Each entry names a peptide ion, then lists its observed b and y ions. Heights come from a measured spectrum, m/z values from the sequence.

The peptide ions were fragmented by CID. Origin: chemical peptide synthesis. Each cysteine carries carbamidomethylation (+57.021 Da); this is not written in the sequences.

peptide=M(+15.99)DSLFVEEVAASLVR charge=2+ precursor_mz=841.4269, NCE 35
263.070	97	b2
274.187	56	y2
350.102	64	b3
358.227	4	y7²⁺
387.271	180	y3
463.186	85	b4
474.303	675	y4
487.269	5	y9²⁺
536.803	1	y10²⁺
545.341	688	y5
610.254	259	b5
610.338	259	y11²⁺
616.378	719	y6
709.323	243	b6
710.396	86	y13²⁺
715.446	305	y7
767.909	4	y14²⁺
844.489	5	y8
967.408	166	b8
973.531	999	y9
1066.476	377	b9
1072.600	931	y10
1137.513	412	b10
1208.550	447	b11
1219.668	698	y11
1295.582	120	b12
1332.752	150	y12
1408.667	14	b13
1419.784	80	y13
1507.735	116	b14
1534.811	21	y14

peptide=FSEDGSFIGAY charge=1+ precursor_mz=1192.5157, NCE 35
364.150	18	b3
423.224	91	y4
479.177	80	b4
536.199	139	b5
570.292	191	y5
623.231	95	b6
657.324	40	y6
714.346	110	y7
770.299	252	b7
829.373	225	y8
883.383	897	b8
940.405	268	b9
958.415	122	y9
1011.442	999	b10
1045.447	22	y10

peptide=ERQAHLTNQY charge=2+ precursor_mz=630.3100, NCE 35
182.081	1	y1
286.151	33	b2
310.140	94	y2
311.656	27	b5²⁺
368.198	39	b6²⁺
388.190	1	y6²⁺
414.210	36	b3
418.722	41	b7²⁺
424.183	73	y3
475.744	261	b8²⁺
485.247	239	b4
487.738	3	y8²⁺
525.230	226	y4
539.773	999	b9²⁺
565.789	163	y9²⁺
622.306	477	b5
638.314	48	y5
735.390	678	b6
775.373	196	y6
836.437	231	b7
846.410	40	y7
950.480	207	b8
974.469	29	y8
1078.539	10	b9
1130.570	1	y9

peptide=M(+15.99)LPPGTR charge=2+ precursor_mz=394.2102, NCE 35
175.119	9	y1
261.127	401	b2
264.150	141	y5²⁺
276.167	3	y2
333.188	6	y3
358.180	20	b3
430.241	44	y4
455.232	3	b4
512.254	3	b5
527.294	999	y5
613.301	4	b6
640.378	8	y6

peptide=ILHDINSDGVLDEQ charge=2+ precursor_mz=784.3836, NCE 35
227.175	9	b2
276.119	57	y2
364.234	34	b3
391.146	182	y3
397.214	12	b7²⁺
479.261	68	b4
483.238	37	b9²⁺
504.230	376	y4
532.772	22	b10²⁺
589.314	49	b11²⁺
592.345	125	b5
603.298	56	y5
646.828	215	b12²⁺
660.320	199	y6
671.299	55	y12²⁺
706.388	180	b6
711.349	802	b13²⁺
727.842	533	y13²⁺
775.347	576	y7
793.420	75	b7
862.379	101	y8
908.447	322	b8
965.469	120	b9
976.422	124	y9
1064.537	999	b10
1089.506	48	y10
1177.621	880	b11
1204.533	58	y11
1292.648	360	b12
1341.592	32	y12
1421.691	455	b13
1454.676	2	y13

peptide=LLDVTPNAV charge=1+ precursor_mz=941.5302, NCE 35
303.166	7	y3
342.202	18	b3
400.219	999	y4
441.271	8	b4
501.267	304	y5
542.318	180	b5
600.335	39	y6
639.371	18	b6
715.362	48	y7
753.414	50	b7
824.451	492	b8
828.446	5	y8